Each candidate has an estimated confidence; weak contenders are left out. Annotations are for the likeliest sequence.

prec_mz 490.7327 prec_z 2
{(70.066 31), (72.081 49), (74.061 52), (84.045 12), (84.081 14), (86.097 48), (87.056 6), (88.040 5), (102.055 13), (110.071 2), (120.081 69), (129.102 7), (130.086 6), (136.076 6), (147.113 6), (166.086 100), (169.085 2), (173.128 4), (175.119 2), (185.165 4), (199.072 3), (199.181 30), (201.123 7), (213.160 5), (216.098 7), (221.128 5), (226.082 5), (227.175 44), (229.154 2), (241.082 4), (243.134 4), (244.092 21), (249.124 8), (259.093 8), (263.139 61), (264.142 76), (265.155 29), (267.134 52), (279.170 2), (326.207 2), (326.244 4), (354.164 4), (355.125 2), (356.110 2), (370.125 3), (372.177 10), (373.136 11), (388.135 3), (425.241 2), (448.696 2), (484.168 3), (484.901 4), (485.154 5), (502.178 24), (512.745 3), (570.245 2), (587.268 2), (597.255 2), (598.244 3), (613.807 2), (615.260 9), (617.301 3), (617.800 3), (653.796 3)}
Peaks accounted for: 72.081 -> Imm-V, 74.061 -> Imm-T, 84.045 -> Imm-E-H2O, 86.097 -> Imm-L/I, 87.056 -> a1, 102.055 -> Imm-E, 120.081 -> Imm-F, 166.086 -> y1, 173.128 -> internal VT-CO, 185.165 -> internal LV-CO, 201.123 -> internal VT, 213.160 -> internal LV, 216.098 -> a2, 226.082 -> b2-H2O, 241.082 -> internal EE-H2O, 243.134 -> internal EL, 244.092 -> b2, 249.124 -> y2-H2O, 259.093 -> internal EE, 267.134 -> y2, 354.164 -> internal EEL-H2O, 355.125 -> b3-H2O, 356.110 -> b3-NH3, 370.125 -> internal EEE-H2O, 372.177 -> internal EEL, 373.136 -> b3, 388.135 -> internal EEE, 484.168 -> b4-H2O, 485.154 -> b4-NH3, 502.178 -> b4, 587.268 -> a5, 597.255 -> b5-H2O, 615.260 -> b5
Best hit: NEEELVTF, probability 99%
Elemental formula: C43H65N9O17 | Error: +1.0 ppm | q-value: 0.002 | From protein: Alpha-11 giardin (GL50803_0017153, E2RTU4) | Protein's organism: Giardia intestinalis | Neutral mass: 979.451 Da

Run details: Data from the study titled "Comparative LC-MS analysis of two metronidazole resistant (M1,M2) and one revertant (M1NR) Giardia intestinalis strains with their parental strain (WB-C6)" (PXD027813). This one is from Giardia lamblia ATCC 50803. Sample details: material: trophozoite cells; medium: TYI-S-33; strain: WB-C6; genotype: parental, metronidazole sensitive. The sample was digested using trypsin. Mass spectrometer Q Exactive Plus, fragmentation HCD.